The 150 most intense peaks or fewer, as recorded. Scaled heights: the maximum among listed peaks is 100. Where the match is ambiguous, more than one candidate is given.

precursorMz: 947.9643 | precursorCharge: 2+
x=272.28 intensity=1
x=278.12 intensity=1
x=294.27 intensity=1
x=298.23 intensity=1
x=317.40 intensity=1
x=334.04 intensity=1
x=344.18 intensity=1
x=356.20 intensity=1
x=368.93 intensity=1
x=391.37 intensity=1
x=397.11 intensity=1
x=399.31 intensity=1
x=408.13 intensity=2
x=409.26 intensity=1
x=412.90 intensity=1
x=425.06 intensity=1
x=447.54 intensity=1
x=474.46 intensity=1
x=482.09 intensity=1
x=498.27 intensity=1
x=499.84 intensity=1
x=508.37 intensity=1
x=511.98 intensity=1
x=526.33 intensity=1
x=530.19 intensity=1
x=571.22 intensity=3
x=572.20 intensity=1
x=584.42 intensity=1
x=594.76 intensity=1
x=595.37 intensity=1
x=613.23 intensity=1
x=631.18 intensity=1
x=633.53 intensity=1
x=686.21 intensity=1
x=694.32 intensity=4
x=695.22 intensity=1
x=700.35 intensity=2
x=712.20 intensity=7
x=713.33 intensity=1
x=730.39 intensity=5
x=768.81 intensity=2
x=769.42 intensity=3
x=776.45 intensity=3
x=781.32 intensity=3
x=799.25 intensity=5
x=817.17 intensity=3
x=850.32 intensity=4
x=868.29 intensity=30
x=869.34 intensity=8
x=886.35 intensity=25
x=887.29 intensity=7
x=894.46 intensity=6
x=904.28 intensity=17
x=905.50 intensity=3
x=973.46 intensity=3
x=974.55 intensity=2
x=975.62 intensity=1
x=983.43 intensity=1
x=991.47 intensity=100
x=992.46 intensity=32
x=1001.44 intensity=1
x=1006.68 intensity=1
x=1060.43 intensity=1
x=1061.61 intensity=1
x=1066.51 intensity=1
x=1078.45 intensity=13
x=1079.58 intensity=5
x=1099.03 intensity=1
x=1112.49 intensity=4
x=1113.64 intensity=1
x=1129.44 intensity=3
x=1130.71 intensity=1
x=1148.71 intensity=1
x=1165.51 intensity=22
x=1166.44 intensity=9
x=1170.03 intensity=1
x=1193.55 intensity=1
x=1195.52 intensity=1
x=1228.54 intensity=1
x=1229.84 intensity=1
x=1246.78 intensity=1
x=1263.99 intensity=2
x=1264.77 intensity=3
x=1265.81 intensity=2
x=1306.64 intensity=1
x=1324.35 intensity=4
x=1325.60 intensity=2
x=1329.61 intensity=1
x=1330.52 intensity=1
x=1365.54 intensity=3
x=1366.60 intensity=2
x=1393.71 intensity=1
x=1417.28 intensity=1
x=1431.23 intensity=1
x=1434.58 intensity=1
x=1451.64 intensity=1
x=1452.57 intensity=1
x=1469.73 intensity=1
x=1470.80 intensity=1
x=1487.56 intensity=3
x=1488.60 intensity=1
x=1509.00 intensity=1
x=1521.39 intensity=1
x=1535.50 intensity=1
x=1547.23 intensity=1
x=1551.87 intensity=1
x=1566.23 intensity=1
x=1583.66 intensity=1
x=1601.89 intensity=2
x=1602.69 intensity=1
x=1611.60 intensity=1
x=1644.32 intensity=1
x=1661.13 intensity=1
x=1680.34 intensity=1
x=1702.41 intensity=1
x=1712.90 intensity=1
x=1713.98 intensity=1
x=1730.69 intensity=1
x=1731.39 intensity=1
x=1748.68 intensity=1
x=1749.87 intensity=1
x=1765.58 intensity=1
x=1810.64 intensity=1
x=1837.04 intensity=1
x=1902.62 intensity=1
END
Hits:
  TLEWTVSSPPPEYNFK	0.99
Precursor error: -0.4 ppm
Intensity explained: 70%
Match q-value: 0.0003
Source protein: Cytochrome c oxidase subunit 1 (ctaD, P24010)
Protein positions: 502-517
Measured neutral mass: 1893.914 Da
Order not shown by the fragments: T1-E3, N14-K16
Fragment ions:
408.13	y3
409.26	y3 13C
571.22	y4
572.20	y4 13C
700.35	y5
712.20	b6-H2O
713.33	b6-H2O 13C
730.39	b6
776.45	y13^2
799.25	b7-H2O
886.35	b8-H2O
887.29	b8-H2O 13C
894.46	y7
904.28	b8
991.47	y8
992.46	y8 13C
1078.45	y9
1079.58	y9 13C
1165.51	y10
1166.44	y10 13C
1264.77	y11
1265.81	y11 13C
1365.54	y12
1366.60	y12 13C
1487.56	b13
1488.60	b13 13C

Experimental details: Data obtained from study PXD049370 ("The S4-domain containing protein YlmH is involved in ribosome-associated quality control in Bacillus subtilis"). Biological source: Bacillus subtilis subsp. subtilis str. 168. Sample conditions: strain: 168; material: cells; medium: LB; extract: anti-FLAG affinity pull-down, in-gel tryptic digest. Proteins were proteolysed with trypsin. The measurements were made on Q Exactive Plus. MS2 resolution: low (0.5 m/z tolerance).